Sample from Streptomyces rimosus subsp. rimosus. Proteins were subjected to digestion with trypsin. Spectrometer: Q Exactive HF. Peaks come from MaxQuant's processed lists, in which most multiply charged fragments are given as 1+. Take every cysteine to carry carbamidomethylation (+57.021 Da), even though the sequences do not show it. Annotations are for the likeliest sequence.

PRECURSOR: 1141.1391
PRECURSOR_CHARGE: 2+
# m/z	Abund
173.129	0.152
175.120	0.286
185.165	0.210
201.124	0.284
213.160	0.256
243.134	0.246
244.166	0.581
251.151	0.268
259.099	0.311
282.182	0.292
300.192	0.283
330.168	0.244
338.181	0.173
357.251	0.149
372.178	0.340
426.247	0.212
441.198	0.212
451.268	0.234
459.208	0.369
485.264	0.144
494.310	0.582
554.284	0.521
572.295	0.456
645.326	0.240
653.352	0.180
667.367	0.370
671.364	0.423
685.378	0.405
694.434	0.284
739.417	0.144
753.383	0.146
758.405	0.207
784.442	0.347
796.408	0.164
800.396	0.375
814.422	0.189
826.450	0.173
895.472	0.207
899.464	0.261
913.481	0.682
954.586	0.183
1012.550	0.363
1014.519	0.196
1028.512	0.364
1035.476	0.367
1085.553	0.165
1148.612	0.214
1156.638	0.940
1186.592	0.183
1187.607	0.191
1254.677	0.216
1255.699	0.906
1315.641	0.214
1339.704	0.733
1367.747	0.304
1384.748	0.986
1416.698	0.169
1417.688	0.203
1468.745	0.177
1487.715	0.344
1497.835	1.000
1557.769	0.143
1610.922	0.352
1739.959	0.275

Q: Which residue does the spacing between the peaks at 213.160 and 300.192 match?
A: The two peaks differ by 87.032; this matches serine (S), residue mass 87.032.

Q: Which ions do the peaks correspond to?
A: 244.17 [y2 +PK], 357.25 [y3 +L], 494.31 [y4 +H], 694.43 [y6 +TV], 954.59 [y8 +FI], 1156.64 [y10 +SD], 1255.70 [y11 +V], 1384.75 [y12 +E], 1497.84 [y13 +L], 1610.92 [y14 +L], 1739.96 [y15 +E], 213.16 [b2 +LV], 300.19 [b3 +S], 671.36 [b6 +LEE], 784.44 [b7 +L], 282.18 [b3-H2O], 653.35 [b6-H2O], 185.17 [a2], 173.13 [internal SL-CO], 201.12 [internal SL], 243.13 [internal LE], 251.15 [internal HL], 330.17 [internal SLE], 338.18 [internal TVH], 372.18 [internal LEE], 451.27 [internal ITVH], 459.21 [internal SLEE], 485.26 [internal LEEL]

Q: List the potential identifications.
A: LVSLEELLEVSDFITVHLPK
Match probability: 99%

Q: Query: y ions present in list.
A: y2, y3, y4, y6, y8, y10, y11, y12, y13, y14 and y15.

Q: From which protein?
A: D-3-phosphoglycerate dehydrogenase (serA1, A0ABY3YXS1), residues 187 to 206.

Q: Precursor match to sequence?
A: Theoretical m/z 1141.1381; mass error +0.9 ppm.